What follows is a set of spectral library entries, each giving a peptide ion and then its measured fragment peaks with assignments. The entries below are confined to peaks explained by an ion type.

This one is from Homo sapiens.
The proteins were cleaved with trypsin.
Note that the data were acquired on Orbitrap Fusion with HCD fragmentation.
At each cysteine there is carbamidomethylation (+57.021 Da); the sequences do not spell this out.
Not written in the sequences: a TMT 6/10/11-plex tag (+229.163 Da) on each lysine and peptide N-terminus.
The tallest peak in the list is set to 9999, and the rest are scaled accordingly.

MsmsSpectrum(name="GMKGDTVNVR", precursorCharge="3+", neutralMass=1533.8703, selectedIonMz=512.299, mz=[112.087, 158.092, 175.119, 230.170, 257.161, 274.187, 287.192, 371.203, 388.229, 390.238, 416.760, 418.233, 474.273, 487.299, 506.296, 506.627, 515.791, 524.797, 559.331, 574.332, 588.347, 624.851, 631.353, 680.884, 703.376, 760.396], int=[503, 1024, 5706, 3115, 803, 566, 411, 874, 246, 251, 289, 377, 8643, 442, 1486, 1508, 446, 4658, 718, 3771, 6271, 731, 9999, 2792, 501, 823], assignment=["Imm-R-NH3", "y1-NH3", "y1", "cleaved tag", "y2-NH3", "y2", "b1", "y3-NH3", "y3", "a2", "b4^2+", "b2", "b5^2+", "y4", "p-H2O^3+", "p-NH3^3+", "b6-H2O^2+", "b6^2+", "y8^2+", "b7^2+", "y5", "y9^2+", "b8^2+", "b9^2+", "y6", "y7"])
Confidence in the match: 99%

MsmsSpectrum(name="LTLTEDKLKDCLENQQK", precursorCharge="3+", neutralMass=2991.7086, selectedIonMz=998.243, mz=[230.170, 315.259, 343.254, 376.274, 444.303, 557.384, 746.434, 810.942, 902.502, 923.069, 992.243, 992.575, 1046.114, 1046.613, 1103.635, 1148.596, 1218.678, 1263.618, 1325.734, 1326.243], int=[9999, 1711, 4142, 3752, 1540, 1255, 1725, 1005, 2415, 4930, 1328, 5062, 1665, 2728, 1503, 2816, 987, 1515, 1217, 2627], assignment=["cleaved tag", "a1", "b1", "y1", "b2", "b3", "y4", "y9^2+", "b6", "b10^2+", "p-H2O^3+", "p-NH3^3+", "y11^2+", "y11^2+ isotope", "y12^2+", "y7", "y14^2+", "y8", "y16^2+", "y16^2+ isotope"])
Confidence in the match: 99%

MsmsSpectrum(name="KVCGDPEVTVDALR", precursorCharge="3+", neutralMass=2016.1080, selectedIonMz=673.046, mz=[158.092, 175.119, 230.170, 271.177, 294.218, 326.172, 343.752, 359.240, 423.767, 452.280, 474.267, 500.278, 509.791, 558.317, 573.337, 622.839, 641.314, 667.036, 713.892, 722.897, 763.433, 773.450, 829.946, 865.461, 902.493, 999.547, 1018.576, 1171.599, 1331.630], int=[255, 1763, 1285, 236, 297, 197, 261, 2256, 307, 211, 225, 292, 9999, 251, 230, 1731, 218, 535, 587, 742, 254, 901, 2000, 423, 283, 6344, 834, 327, 312], assignment=["y1-NH3", "y1", "cleaved tag", "y2-NH3", "b1^2+", "int. PEV", "b2^2+", "y3", "b3^2+", "b4^2+", "y4", "y9^2+", "b5^2+", "b6^2+", "y5", "b7^2+", "int. PEVTVD", "p-H2O^3+", "b9-H2O^2+", "b9^2+", "b10-H2O^2+", "y7", "b11^2+", "b12^2+", "y8", "y9", "b5", "y11", "y12"])
Confidence in the match: 99%

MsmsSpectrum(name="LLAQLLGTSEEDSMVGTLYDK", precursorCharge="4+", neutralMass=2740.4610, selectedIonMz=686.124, mz=[101.071, 104.053, 136.076, 230.170, 332.107, 343.254, 376.276, 456.338, 461.152, 491.303, 527.373, 627.440, 636.356, 654.366, 655.434, 740.524, 767.455, 768.519, 868.500, 881.604, 907.506, 925.519, 938.625, 1024.587, 1039.672, 1126.702, 1155.625], int=[514, 712, 1631, 1265, 363, 406, 4824, 931, 423, 4616, 1774, 383, 426, 9999, 8256, 529, 1396, 7685, 726, 3850, 1496, 4604, 1021, 1714, 556, 397, 627], assignment=["Imm-Q", "Imm-M", "Imm-Y", "cleaved tag", "int. EDS", "b1", "y1", "b2", "int. SEED", "y2", "b3", "a4", "y3-H2O", "y3", "b4", "a5", "y4", "b5", "y5", "b6", "y6-H2O", "y6", "b7", "y7", "b8", "b9", "y8"])
Confidence in the match: 99%

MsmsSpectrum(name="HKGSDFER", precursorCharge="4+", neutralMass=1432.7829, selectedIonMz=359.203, mz=[102.055, 110.071, 112.087, 120.081, 158.092, 175.119, 184.118, 230.170, 242.167, 261.174, 286.151, 287.135, 304.161, 328.527, 339.234, 362.746, 367.229, 391.258, 434.773, 451.229, 492.286, 566.256, 653.289, 710.311], int=[1296, 2990, 522, 1656, 902, 3332, 4055, 9999, 253, 289, 489, 333, 1240, 219, 813, 482, 2927, 563, 206, 1196, 795, 712, 315, 265], assignment=["Imm-E", "Imm-H", "Imm-R-NH3", "Imm-F", "y1-NH3", "y1", "b1^2+", "cleaved tag", "b2^3+", "b3^3+", "y2-H2O", "y2-NH3", "y2", "b5^3+", "a1", "b2^2+", "b1", "b3^2+", "b4^2+", "y3", "b5^2+", "y4", "y5", "y6"])
Confidence in the match: 99%